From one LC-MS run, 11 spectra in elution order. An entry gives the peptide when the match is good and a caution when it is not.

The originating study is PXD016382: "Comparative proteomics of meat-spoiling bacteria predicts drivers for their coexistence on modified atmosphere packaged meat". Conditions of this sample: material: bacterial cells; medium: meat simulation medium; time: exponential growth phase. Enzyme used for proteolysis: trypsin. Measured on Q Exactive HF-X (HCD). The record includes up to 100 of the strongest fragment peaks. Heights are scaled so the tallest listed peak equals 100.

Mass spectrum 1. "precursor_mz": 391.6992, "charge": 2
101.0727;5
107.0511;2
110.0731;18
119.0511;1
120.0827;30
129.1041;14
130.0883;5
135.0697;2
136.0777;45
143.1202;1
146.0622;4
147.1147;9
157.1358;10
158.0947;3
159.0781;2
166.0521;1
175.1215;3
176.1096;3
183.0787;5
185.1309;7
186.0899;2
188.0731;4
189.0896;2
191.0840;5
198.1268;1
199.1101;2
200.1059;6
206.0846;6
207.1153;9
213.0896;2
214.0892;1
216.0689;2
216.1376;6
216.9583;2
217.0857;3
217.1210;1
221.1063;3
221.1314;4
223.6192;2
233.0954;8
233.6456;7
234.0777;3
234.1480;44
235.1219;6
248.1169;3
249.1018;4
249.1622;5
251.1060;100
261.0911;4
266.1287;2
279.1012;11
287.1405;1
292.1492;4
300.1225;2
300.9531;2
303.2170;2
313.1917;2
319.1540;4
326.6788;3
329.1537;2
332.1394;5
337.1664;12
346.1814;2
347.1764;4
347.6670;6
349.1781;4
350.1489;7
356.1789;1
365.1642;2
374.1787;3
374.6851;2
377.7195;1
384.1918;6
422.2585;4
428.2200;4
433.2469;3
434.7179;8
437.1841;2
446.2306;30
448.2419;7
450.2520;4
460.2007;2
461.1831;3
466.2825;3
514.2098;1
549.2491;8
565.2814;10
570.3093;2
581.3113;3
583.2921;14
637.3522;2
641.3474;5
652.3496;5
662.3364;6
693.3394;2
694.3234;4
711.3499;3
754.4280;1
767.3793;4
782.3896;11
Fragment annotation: 147.1147 y1; 234.1480 y2; 349.1781 y3; 446.2306 y4; 223.6192 y4++; 583.2921 y5; 292.1492 y5++; 711.3499 y6; 356.1789 y6++; 200.1059 b2; 337.1664 b3; 549.2491 b5; 129.1041 y1-H2O; 130.0883 y1-NH3; 216.1376 y2-H2O; 217.1210 y2-NH3; 428.2200 y4-H2O; 565.2814 y5-H2O; 693.3394 y6-H2O; 694.3234 y6-NH3; 347.1764 y6-H2O++; 347.6670 y6-NH3++; 183.0787 b2-NH3; 319.1540 b3-H2O; 782.3896 parent; 300.1225 internal PDS; 350.1489 internal HPD; 437.1841 internal HPDS; 101.0727 immonium Q; 110.0731 immonium H
Peptide call: AQHPDSK
Probability: 0.99
Competing matches: n/a

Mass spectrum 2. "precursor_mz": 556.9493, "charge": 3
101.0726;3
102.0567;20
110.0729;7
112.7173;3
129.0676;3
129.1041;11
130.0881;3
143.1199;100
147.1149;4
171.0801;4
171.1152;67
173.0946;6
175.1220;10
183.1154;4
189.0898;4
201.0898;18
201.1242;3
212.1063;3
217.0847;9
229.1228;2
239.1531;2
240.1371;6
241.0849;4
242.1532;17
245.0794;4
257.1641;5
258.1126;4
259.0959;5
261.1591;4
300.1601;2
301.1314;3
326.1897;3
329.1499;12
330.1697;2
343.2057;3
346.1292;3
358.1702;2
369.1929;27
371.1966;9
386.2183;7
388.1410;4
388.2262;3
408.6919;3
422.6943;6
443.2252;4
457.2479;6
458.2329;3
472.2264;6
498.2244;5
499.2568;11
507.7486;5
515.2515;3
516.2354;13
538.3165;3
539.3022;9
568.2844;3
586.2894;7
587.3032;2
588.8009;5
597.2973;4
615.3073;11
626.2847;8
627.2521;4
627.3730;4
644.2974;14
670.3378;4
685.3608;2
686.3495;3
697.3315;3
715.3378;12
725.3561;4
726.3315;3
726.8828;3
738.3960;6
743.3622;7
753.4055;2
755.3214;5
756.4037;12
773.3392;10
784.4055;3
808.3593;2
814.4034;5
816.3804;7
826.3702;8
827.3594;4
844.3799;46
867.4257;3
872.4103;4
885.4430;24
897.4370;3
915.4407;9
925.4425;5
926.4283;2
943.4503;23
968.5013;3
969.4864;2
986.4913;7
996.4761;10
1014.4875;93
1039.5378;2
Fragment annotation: none made
Peptide call: not identified

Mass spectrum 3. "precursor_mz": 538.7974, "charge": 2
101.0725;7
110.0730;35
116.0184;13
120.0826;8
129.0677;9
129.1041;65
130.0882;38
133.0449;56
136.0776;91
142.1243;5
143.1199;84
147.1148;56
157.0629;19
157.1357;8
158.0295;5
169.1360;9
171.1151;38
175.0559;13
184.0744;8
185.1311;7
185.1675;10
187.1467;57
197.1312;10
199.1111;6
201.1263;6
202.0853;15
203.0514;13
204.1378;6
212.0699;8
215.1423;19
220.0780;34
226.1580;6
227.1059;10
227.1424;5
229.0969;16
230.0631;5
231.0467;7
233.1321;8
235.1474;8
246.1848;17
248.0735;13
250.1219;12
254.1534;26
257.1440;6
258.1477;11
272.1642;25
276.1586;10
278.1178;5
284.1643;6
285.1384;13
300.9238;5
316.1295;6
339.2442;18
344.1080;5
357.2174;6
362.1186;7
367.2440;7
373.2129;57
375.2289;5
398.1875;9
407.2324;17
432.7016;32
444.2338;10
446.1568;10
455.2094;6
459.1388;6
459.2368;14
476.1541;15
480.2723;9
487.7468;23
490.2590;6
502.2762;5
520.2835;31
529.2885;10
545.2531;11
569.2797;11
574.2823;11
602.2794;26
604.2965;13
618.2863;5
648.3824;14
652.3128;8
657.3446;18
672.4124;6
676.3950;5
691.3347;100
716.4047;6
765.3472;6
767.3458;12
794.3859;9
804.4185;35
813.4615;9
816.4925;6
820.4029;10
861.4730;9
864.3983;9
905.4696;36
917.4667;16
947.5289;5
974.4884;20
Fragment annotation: 147.1148 y1; 246.1848 y2; 375.2289 y3; 490.2590 y4; 604.2965 y5; 691.3347 y6; 804.4185 y7; 905.4696 y8; 171.1151 b2; 272.1642 b3; 129.1041 y1-H2O; 130.0882 y1-NH3; 357.2174 y3-H2O; 444.2338 y8-H2O++; 254.1534 b3-H2O; 143.1199 a2; 529.2885 parent-H2O++; 446.1568 internal SNDE
Peptide call: GLTLSNDEVK selected as M+1
Probability: 0.99
Competing matches: n/a

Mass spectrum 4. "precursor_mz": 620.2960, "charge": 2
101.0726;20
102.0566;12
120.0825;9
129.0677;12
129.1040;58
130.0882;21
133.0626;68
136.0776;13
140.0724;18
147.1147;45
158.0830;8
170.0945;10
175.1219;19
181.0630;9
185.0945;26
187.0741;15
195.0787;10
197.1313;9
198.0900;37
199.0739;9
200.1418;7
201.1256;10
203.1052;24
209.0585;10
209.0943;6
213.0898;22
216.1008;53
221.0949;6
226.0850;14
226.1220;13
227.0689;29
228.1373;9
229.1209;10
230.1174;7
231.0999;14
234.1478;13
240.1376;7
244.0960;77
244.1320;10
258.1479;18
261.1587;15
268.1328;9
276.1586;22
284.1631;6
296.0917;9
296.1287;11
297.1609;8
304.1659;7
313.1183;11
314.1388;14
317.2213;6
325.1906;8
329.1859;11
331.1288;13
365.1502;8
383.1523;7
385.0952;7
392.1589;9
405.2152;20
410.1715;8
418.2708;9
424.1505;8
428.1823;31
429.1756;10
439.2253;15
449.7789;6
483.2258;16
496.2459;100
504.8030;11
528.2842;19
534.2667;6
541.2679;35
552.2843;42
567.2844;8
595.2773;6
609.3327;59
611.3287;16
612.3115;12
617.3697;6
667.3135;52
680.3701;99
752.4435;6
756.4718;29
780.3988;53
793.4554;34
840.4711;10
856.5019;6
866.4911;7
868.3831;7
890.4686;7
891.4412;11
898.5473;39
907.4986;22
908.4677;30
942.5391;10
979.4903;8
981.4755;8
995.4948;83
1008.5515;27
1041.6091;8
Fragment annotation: 175.1219 y1; 304.1659 y2; 405.2152 y3; 552.2843 y4; 667.3135 y5; 780.3988 y6; 908.4677 y7; 995.4948 y8; 244.0960 b2; 331.1288 b3; 891.4412 y7-NH3; 226.0850 b2-H2O; 227.0689 b2-NH3; 313.1183 b3-H2O; 216.1008 a2; 329.1859 internal SQL; 101.0726 immonium Q; 102.0566 immonium E; 120.0825 immonium F
Peptide call: DQSQLDFTER selected as M+1
Probability: 0.99
Competing matches: n/a

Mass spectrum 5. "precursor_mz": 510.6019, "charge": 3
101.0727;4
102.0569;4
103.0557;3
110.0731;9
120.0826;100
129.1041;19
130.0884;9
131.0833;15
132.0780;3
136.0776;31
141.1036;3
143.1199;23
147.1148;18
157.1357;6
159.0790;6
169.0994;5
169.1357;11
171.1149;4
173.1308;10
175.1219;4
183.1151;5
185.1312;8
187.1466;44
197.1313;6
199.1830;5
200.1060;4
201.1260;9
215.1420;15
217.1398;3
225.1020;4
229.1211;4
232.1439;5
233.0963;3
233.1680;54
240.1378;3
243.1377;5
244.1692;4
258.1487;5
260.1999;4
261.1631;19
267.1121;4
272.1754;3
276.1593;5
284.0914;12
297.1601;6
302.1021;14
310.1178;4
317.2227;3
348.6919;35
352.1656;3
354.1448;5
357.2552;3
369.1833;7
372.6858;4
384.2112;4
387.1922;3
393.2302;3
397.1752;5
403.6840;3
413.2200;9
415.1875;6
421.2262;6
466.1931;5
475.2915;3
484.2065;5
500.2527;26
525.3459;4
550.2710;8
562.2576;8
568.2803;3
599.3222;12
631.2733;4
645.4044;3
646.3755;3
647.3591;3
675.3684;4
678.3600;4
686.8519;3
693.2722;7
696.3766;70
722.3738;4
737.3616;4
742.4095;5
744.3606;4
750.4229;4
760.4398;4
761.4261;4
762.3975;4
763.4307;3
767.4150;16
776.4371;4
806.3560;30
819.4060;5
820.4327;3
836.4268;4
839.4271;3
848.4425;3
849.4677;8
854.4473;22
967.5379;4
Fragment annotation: 147.1148 y1; 276.1593 y2; 413.2200 y3; 500.2527 y4; 599.3222 y5; 696.3766 y6; 348.6919 y6++; 767.4150 y7; 384.2112 y7++; 854.4473 y8; 967.5379 y9; 261.1631 b2; 562.2576 b5; 129.1041 y1-H2O; 130.0884 y1-NH3; 258.1487 y2-H2O; 678.3600 y6-H2O; 744.3606 b7-H2O; 233.1680 a2; 131.0833 internal SA-CO; 141.1036 internal AP-CO; 159.0790 internal SA; 169.0994 internal AP; 169.1357 internal PV-CO; 173.1308 internal LS-CO; 183.1151 internal LS-H2O; 197.1313 internal PV; 201.1260 internal LS; 215.1420 internal LE-CO; 225.1020 internal SH; 229.1211 internal DL; 243.1377 internal LE; 267.1121 internal HE; 284.0914 internal EGD-H2O; 302.1021 internal EGD; 354.1448 internal SHE; 387.1922 internal DLSA; 415.1875 internal LEGD; 421.2262 internal PVSH; 550.2710 internal PVSHE; 102.0569 immonium E; 110.0731 immonium H; 120.0826 immonium F
Peptide call: FLEGDLSAPVSHEK selected as M+1
Probability: 0.99
Competing matches: n/a

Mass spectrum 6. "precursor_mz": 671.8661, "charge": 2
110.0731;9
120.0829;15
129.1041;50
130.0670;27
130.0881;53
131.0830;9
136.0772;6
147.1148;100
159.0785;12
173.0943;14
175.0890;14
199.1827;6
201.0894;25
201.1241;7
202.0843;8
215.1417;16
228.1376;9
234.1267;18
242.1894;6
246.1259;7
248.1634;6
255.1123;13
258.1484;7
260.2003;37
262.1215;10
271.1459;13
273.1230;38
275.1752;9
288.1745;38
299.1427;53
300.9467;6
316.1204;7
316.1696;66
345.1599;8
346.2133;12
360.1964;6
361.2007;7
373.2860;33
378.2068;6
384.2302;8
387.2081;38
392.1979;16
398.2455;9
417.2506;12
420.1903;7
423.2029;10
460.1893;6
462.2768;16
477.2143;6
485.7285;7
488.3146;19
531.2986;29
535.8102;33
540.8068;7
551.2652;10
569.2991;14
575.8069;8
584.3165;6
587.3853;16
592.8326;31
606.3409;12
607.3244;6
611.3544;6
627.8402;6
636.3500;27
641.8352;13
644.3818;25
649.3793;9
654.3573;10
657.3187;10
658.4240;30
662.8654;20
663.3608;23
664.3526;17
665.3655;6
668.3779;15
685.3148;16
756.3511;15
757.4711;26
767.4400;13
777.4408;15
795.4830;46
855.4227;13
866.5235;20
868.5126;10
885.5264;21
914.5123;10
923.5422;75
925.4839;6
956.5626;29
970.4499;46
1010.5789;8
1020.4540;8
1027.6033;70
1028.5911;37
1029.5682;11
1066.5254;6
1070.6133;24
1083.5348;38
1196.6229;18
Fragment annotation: 147.1148 y1; 260.2003 y2; 373.2860 y3; 488.3146 y4; 587.3853 y5; 658.4240 y6; 795.4830 y7; 398.2455 y7++; 866.5235 y8; 923.5422 y9; 462.2768 y9++; 1070.6133 y10; 535.8102 y10++; 592.8326 y11++; 636.3500 y12++; 159.0785 b2; 273.1230 b3; 420.1903 b4; 477.2143 b5; 685.3148 b7; 756.3511 b8; 855.4227 b9; 970.4499 b10; 485.7285 b10++; 1083.5348 b11; 1196.6229 b12; 129.1041 y1-H2O; 130.0881 y1-NH3; 242.1894 y2-H2O; 584.3165 y11-NH3++; 627.8402 y12-NH3++; 255.1123 b3-H2O; 460.1893 b5-NH3; 131.0830 a2; 392.1979 a4; 657.3187 a7; 662.8654 parent-H2O++; 663.3608 parent-NH3++; 202.0843 internal SN; 234.1267 internal NF-CO; 262.1215 internal NF; 423.2029 internal HAVD; 110.0731 immonium H; 120.0829 immonium F
Peptide call: ASNFGAHAVDLLK
Probability: 0.99
Competing matches: n/a

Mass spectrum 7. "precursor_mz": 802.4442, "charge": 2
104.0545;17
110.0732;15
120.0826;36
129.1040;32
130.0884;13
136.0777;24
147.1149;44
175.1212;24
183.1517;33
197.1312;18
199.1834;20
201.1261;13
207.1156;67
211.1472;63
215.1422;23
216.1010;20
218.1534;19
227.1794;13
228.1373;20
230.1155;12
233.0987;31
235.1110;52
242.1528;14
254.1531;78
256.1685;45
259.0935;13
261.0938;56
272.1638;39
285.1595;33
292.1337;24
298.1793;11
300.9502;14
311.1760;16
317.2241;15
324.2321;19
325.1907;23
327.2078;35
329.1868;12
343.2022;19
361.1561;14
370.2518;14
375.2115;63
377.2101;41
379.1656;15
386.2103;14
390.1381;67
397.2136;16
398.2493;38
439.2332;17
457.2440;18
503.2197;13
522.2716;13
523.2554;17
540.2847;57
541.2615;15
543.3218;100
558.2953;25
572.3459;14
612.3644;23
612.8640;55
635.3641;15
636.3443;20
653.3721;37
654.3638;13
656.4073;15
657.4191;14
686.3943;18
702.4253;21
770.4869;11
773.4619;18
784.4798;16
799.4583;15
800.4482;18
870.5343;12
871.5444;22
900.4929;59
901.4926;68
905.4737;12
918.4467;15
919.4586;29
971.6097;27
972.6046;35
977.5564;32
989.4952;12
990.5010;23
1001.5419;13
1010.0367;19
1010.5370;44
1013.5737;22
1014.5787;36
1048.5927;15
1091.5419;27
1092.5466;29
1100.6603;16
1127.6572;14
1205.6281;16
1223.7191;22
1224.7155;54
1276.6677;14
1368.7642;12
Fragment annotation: 147.1149 y1; 317.2241 y3; 543.3218 y5; 656.4073 y6; 870.5343 y8; 261.0938 b2; 390.1381 b3; 503.2197 b4; 129.1040 y1-H2O; 130.0884 y1-NH3; 233.0987 a2; 104.0545 immonium M; 871.5444 y8 M+1
Peptide call: MEELQTTLIPEAVK selected as M+2
Probability: 0.90
Competing matches: n/a

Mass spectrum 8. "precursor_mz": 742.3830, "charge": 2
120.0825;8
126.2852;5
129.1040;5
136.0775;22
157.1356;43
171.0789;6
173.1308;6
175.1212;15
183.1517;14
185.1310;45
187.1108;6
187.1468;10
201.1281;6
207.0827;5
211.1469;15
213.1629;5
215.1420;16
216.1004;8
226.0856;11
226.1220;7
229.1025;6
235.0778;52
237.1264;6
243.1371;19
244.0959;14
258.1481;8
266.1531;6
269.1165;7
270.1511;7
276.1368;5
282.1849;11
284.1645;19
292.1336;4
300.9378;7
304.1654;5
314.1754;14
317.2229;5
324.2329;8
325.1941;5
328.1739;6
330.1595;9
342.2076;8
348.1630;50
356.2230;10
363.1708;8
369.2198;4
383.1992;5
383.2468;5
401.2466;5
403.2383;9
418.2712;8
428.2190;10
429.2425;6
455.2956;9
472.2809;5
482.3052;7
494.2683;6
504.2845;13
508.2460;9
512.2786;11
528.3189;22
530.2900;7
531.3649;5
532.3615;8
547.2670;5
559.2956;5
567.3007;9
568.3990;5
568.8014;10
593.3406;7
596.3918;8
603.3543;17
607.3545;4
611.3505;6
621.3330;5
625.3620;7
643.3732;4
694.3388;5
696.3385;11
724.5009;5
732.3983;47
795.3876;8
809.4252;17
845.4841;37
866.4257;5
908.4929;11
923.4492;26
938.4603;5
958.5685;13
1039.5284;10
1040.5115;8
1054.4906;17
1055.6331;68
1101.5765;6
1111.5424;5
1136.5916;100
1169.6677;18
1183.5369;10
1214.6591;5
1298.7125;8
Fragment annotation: 175.1212 y1; 567.3007 y5; 696.3385 y6; 809.4252 y7; 908.4929 y8; 1039.5284 y9; 1136.5916 y10; 568.8014 y10++; 235.0778 b2; 348.1630 b3; 171.0789 b2-CH4SO; 284.1645 b3-CH4SO; 207.0827 a2; 314.1754 internal IEA; 328.1739 internal PMV; 342.2076 internal VIE; 136.0775 immonium Y
Peptide call: M[+15.9949]SLPMVIEAYASR
Probability: 0.99
Competing matches: n/a

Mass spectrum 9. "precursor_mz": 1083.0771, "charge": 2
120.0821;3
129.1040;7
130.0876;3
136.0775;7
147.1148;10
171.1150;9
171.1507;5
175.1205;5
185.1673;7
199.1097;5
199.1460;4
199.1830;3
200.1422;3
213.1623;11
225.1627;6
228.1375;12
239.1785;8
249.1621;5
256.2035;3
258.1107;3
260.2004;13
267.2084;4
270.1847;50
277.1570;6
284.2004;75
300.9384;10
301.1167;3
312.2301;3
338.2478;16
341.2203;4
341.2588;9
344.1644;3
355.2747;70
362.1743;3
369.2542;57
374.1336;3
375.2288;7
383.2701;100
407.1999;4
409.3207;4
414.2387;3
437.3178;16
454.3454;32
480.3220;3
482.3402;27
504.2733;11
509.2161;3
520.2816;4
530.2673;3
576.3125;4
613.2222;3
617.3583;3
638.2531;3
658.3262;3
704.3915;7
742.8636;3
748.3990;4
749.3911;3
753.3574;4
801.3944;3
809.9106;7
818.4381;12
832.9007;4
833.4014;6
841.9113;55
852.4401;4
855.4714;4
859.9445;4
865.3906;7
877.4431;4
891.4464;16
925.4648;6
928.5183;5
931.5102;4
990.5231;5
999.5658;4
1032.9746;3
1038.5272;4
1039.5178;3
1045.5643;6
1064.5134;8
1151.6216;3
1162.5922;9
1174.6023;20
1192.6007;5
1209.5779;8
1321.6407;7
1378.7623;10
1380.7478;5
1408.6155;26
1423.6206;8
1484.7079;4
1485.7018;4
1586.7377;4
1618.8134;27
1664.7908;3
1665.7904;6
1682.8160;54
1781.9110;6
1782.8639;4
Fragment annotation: 147.1148 y1; 260.2004 y2; 375.2288 y3; 504.2733 y4; 617.3583 y5; 704.3915 y6; 818.4381 y7; 1045.5643 y9; 1174.6023 y10; 1321.6407 y11; 1484.7079 y12; 742.8636 y12++; 1682.8160 y14; 841.9113 y14++; 891.4464 y15++; 171.1150 b2; 284.2004 b3; 383.2701 b4; 482.3402 b5; 129.1040 y1-H2O; 130.0876 y1-NH3; 1618.8134 y14-CH4SO; 1664.7908 y14-H2O; 1665.7904 y14-NH3; 809.9106 y14-CH4SO++; 832.9007 y14-H2O++; 833.4014 y14-NH3++; 256.2035 a3; 355.2747 a4; 454.3454 a5; 171.1507 internal VV-CO; 185.1673 internal LV-CO; 199.1097 internal PT; 199.1460 internal VV; 200.1422 internal NI-CO; 213.1623 internal LV; 228.1375 internal NI; 270.1847 internal GLV; 312.2301 internal LVV; 344.1644 internal PTY-H2O; 362.1743 internal PTY; 369.2542 internal GLVV; 509.2161 internal PTYM[+15.9949]; 638.2531 internal PTYM[+15.9949]E; 136.0775 immonium Y; 1485.7018 y12 M+1
Peptide call: LGLVVPTYM[+15.9949]ENINSIEDLK selected as M+1
Probability: 0.99
Competing matches: n/a

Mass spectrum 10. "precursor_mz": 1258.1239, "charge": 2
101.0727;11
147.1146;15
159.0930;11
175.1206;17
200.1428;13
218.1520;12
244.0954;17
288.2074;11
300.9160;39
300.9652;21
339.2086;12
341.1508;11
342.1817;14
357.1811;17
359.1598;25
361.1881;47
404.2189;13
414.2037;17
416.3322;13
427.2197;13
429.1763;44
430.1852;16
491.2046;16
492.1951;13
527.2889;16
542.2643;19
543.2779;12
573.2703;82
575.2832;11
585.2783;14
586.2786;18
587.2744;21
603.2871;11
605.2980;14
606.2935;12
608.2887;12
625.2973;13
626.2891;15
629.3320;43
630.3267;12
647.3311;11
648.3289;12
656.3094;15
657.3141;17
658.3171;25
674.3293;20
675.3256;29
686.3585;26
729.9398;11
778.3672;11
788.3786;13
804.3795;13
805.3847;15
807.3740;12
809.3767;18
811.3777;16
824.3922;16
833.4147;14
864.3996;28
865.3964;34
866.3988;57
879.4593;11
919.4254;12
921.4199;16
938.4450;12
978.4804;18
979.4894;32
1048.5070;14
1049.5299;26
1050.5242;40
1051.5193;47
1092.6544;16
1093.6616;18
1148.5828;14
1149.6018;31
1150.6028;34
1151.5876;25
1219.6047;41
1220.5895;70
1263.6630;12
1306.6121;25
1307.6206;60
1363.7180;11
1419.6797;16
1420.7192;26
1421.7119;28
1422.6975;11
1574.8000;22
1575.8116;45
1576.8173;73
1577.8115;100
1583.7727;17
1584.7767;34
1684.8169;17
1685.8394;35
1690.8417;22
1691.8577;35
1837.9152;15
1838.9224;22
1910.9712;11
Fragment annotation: 175.1206 y1; 361.1881 y3; 573.2703 y5; 686.3585 y6; 833.4147 y7; 1219.6047 y11; 1306.6121 y12; 1419.6797 y13; 429.1763 b4; 542.2643 b5; 625.2973 b6-H2O; 626.2891 b6-NH3; 811.3777 b7-H2O; 159.0930 immonium W; 1307.6206 y12 M+1
Peptide call: ANNEITWTYLSPSAMFLPDGER selected as M+3
Probability: 0.90
Competing matches: n/a

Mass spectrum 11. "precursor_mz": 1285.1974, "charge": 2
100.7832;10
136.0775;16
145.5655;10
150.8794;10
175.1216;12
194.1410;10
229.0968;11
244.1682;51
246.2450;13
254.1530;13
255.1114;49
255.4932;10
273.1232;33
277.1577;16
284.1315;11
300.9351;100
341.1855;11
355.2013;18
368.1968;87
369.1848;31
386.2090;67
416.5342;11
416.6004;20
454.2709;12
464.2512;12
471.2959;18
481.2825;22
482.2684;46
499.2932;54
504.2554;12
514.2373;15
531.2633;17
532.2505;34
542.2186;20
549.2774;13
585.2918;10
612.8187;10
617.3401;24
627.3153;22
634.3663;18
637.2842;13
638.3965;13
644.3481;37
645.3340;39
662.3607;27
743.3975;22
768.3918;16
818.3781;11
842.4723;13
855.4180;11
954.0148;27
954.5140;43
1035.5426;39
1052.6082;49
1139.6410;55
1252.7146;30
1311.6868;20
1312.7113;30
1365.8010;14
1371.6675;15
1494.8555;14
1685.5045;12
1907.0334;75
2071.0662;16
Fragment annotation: 244.1682 y2; 743.3975 y6; 842.4723 y7; 1052.6082 y9; 1139.6410 y10; 1252.7146 y11; 1365.8010 y12; 1494.8555 y13; 1907.0334 y17; 954.0148 y17++; 1035.5426 y18++; 273.1232 b3; 386.2090 b4; 499.2932 b5; 662.3607 b6; 355.2013 y3-H2O; 255.1114 b3-H2O; 368.1968 b4-H2O; 369.1848 b4-NH3; 481.2825 b5-H2O; 482.2684 b5-NH3; 644.3481 b6-H2O; 645.3340 b6-NH3; 471.2959 a5; 634.3663 a6; 277.1577 internal IY; 542.2186 internal PGEEE; 136.0775 immonium Y; 954.5140 y17++ M+1
Peptide call: NGTLIYPGEEELLSPLVQELEPK selected as M+1
Probability: 0.99
Competing matches: n/a